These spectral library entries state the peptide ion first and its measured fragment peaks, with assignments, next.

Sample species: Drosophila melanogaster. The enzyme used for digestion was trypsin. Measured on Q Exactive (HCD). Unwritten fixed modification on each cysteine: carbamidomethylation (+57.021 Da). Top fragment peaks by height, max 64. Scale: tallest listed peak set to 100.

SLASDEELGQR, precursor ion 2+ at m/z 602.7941
112.087 7 immonium R-NH3
129.102 27
130.087 10
136.076 15
147.113 9
169.062 7
173.128 100 a2
175.119 20 y1
176.104 6
177.935 7
186.085 8 internal GQ
201.122 41 b2
226.757 10
226.781 11
232.803 7
303.751 13
307.143 14
360.198 10 y3
473.280 21 y4
488.321 9
656.274 8
731.370 18 y6
933.422 16 y8
1004.455 22 y9
Assignment confidence: firm

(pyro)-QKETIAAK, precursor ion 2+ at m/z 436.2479
102.055 4 immonium E
110.071 5
112.076 2
115.087 2 internal AA-CO
120.081 3
129.066 2
129.102 100 y1-H2O
130.086 32 y1-NH3
139.087 3
143.081 2 internal AA
147.113 36 y1
155.117 3
175.119 3
185.128 4 internal IA
187.144 6 internal TI-CO
195.112 8
200.139 5 y2-H2O
201.122 3 y2-NH3
205.096 3
213.086 6 internal ET-H2O
215.139 6 internal TI
218.150 24 y2
222.124 15 b2-H2O
223.107 4 b2-NH3
226.088 5
231.098 4 internal ET
239.114 3
240.134 25 b2
258.146 2 internal KE
280.166 3
286.139 4
286.176 6 internal TIA
289.187 24 y3
303.771 4
308.159 3
311.172 7
323.169 4
326.171 9 internal ETI-H2O
333.155 2
341.180 4 a3
344.182 3 internal ETI
351.167 10 b3-H2O
368.157 3
369.175 11 b3
373.170 2
397.208 3
401.251 3
402.273 7 y4
415.214 2
420.249 4
440.214 3
442.235 2
452.214 4 b4-H2O
470.225 7 b4
503.319 9 y5
523.251 3
537.303 3
541.258 2
555.316 4 a5
565.298 3 b5-H2O
583.313 3 b5
608.337 2
614.352 4 y6-H2O
632.365 8 y6
Assignment confidence: firm

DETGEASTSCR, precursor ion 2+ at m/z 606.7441
102.055 26 immonium E
109.035 8
110.071 9
110.895 10
115.527 7
129.102 71
130.086 20
147.113 59
159.076 34 internal TG
175.119 42 y1
181.061 29
187.070 18 internal GE
189.086 15 internal ST
199.071 12
201.124 13
203.064 9
217.082 100 a2
218.150 29
228.778 11
234.144 12
242.114 12
244.093 14
245.076 65 b2
258.109 33 internal GEA
258.143 7
262.138 17
270.109 8 internal ETG-H2O
276.118 14 internal STS
288.119 13 internal ETG
298.108 13
302.137 8
303.778 9
306.160 15
308.141 9
318.122 14 y2-NH3
329.149 11
331.199 39
344.197 16
376.227 11
405.153 11 y3-NH3
419.270 12
422.179 26 y3
523.228 24 y4
544.310 58
610.263 59 y5
663.283 11 y6-H2O
681.300 77 y6
810.336 24 y7
867.370 58 y8
968.408 20 y9
Assignment confidence: firm

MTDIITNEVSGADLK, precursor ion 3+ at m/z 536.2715
102.056 14 immonium E
104.053 15 immonium M
110.071 4
112.077 4
120.081 6
129.066 5
129.102 22 y1-H2O
130.087 9 y1-NH3
136.075 9
145.060 8
147.113 22 y1
149.045 15
160.079 12
167.056 24
169.133 4
171.077 4
175.119 4
182.081 4
183.113 4
194.055 14
197.128 4
199.071 5
201.123 14
205.100 8 a2
215.084 4 b2-H2O
215.139 4
216.098 15 internal SGA
223.063 6
226.082 5
229.118 5
233.095 7 b2
233.128 15
239.095 9
240.134 4
244.093 14 internal GAD
258.146 11
260.197 25 y2
261.125 9
276.156 9
281.051 10
299.062 100
330.112 9 b3-H2O
330.165 6 internal TDI
331.125 22 internal SGAD
344.975 18
345.140 6 internal TNE
348.123 26 b3
359.028 13
375.222 7 y3
390.165 6
403.210 4
415.037 24
416.211 5
427.211 7
433.214 11 a4
439.217 7
444.209 5 internal TNEV
445.221 8
446.263 4 y4
461.209 10 b4
473.221 4
503.281 10 y5
590.315 32 y6
689.385 7 y7
Assignment confidence: firm

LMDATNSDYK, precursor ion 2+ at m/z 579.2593
101.072 8
104.053 14 immonium M
110.072 9
116.071 4
120.081 14
124.112 10
129.066 4
129.102 22 y1-H2O
130.086 9 y1-NH3
136.076 34 immonium Y
141.102 6
147.113 17 y1
153.066 4
158.093 6
159.077 7
159.092 14
169.097 4
169.133 100
171.076 33
171.150 10
173.129 4
175.119 27
187.071 8
197.129 4
199.145 4
202.083 5
204.135 4
216.098 7
217.137 35 a2
219.080 34
226.669 7
228.134 4
229.083 4
247.076 12
249.160 9
251.102 12
270.108 4 internal DAT-H2O
286.151 4
288.119 4 internal DAT
303.773 5
310.176 22 y2
315.168 4
317.108 4 internal NSD
318.111 6 internal MDA
342.130 8
360.157 4 b3
373.208 10
400.147 4
401.141 4
401.214 12
418.157 8 internal TNSD
425.203 6 y3
471.182 5
488.236 4
512.235 10 y4
562.278 11
714.333 10
725.337 14
727.326 9 y6
798.369 7 y7
840.366 8
911.396 11
913.393 10 y8
914.385 4
Assignment confidence: firm

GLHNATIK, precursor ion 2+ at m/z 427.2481
101.071 11
102.055 9
110.072 100 immonium H
112.087 5
115.087 5
117.103 10
120.081 19
129.066 9
129.102 78 y1-H2O
130.086 66 y1-NH3
136.075 35
143.118 36 a2
147.113 64 y1
156.076 6
157.097 5
158.092 8
166.061 7
175.119 30
183.113 5
185.091 6
185.164 12
186.086 10
187.144 30
197.129 7
203.103 8
207.087 5
211.108 5
214.083 5
214.119 8
215.139 7
226.085 5
226.555 10
226.580 4
228.133 5
246.156 17
248.160 9
252.109 20
258.144 5
260.197 13 y2
269.125 12
270.106 8
290.161 16 b3-H2O
303.772 7
305.135 9
308.171 9 b3
323.145 9 internal HNA
328.113 8
367.189 5
398.204 5
406.182 13
409.247 6
411.249 5
416.213 27
422.217 7 b4
424.194 10 internal HNAT
486.305 6
493.247 7 b5
540.286 4
544.304 7
546.325 7 y5
576.289 7 b6-H2O
626.315 5
641.335 14
683.382 5 y6
Assignment confidence: firm